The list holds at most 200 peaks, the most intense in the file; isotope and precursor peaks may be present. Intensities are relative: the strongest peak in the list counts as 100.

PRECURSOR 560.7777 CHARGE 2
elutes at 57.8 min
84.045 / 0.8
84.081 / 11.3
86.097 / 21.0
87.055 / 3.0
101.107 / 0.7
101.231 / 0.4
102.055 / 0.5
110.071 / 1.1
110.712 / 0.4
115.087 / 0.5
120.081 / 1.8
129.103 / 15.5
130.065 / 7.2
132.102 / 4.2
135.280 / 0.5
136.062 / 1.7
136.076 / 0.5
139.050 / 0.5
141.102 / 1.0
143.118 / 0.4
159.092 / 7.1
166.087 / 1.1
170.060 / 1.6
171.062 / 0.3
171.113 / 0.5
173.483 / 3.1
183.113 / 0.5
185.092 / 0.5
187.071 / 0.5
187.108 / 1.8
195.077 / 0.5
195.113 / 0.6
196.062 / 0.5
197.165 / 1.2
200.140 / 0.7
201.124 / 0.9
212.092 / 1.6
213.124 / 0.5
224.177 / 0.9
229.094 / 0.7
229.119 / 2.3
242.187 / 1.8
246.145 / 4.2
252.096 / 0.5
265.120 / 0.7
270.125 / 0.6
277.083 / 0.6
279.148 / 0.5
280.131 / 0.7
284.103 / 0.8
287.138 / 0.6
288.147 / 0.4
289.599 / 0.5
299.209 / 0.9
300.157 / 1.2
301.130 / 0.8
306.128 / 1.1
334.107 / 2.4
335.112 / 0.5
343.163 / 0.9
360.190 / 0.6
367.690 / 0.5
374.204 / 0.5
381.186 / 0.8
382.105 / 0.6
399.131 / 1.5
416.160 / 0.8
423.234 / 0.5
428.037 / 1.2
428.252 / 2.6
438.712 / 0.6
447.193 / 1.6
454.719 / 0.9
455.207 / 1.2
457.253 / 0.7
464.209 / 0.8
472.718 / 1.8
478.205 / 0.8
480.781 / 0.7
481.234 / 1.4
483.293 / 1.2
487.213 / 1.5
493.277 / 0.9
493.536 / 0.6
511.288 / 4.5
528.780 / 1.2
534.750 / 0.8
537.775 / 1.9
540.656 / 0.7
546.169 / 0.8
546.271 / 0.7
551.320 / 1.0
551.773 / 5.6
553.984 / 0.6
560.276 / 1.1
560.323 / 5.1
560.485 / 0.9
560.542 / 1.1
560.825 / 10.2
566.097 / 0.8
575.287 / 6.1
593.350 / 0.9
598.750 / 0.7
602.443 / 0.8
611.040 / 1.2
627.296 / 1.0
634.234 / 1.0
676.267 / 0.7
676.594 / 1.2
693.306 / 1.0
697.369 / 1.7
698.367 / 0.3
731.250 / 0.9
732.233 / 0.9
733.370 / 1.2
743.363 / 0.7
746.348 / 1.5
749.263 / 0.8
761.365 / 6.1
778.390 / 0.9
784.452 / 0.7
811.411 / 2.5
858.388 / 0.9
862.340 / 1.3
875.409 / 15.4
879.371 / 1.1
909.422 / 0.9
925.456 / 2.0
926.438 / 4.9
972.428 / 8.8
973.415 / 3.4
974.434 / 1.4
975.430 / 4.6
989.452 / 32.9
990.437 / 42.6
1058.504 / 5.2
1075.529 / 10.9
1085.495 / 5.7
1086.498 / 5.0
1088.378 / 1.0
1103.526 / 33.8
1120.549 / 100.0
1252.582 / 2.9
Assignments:
132.102 → y1
246.145 → y2
360.190 → y3
546.271 → y4
693.306 → y5
879.371 → y7
242.187 → b2
299.209 → b3
428.252 → b4
575.287 → b5
288.147 → b5++
761.365 → b6
381.186 → b6++
875.409 → b7
989.452 → b8
229.119 → y2-NH3
343.163 → y3-NH3
862.340 → y7-NH3
974.434 → y8-H2O
975.430 → y8-NH3
224.177 → b2-H2O
511.288 → b5-CH4SO
697.369 → b6-CH4SO
743.363 → b6-H2O
811.411 → b7-CH4SO
858.388 → b7-NH3
925.456 → b8-CH4SO
972.428 → b8-NH3
101.107 → a1
733.370 → a6
528.780 → prec-CH4SO++
551.773 → prec-H2O++
1120.549 → prec
300.157 → int LGE
334.107 → int GEM[Oxidation]
447.193 → int LGEM[Oxidation]
84.045 → Imm-E-H2O
84.081 → Imm-K-NH3
86.097 → Imm-L/I
87.055 → Imm-N
102.055 → Imm-E
159.092 → Imm-W
335.112 → int GEM[Oxidation] 13C
698.367 → b6-CH4SO 13C
Proposed peptide: KLGEM[Oxidation]WNNL
Conf.: 0.99
Could also be: n/a
Elemental formula: C49H77N13O15S
Calculated mass: 1119.5383 Da
Explained intensity: 54%
Protein match: High mobility group protein B3 (HMGB3, O15347)
Protein's organism: Homo sapiens

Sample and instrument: The biological material was derived from Homo sapiens. Sample details: run type: fraction series; strain: SK-N-MC expressing HLA-A*02:01; material: cells; health: Ewing sarcoma; treatment: untreated; extract: HLA class I peptides (bb7.2 immunoprecipitation); fraction: 6. Sample preparation did not include digestion with a protease. The measurements were made on Orbitrap Fusion.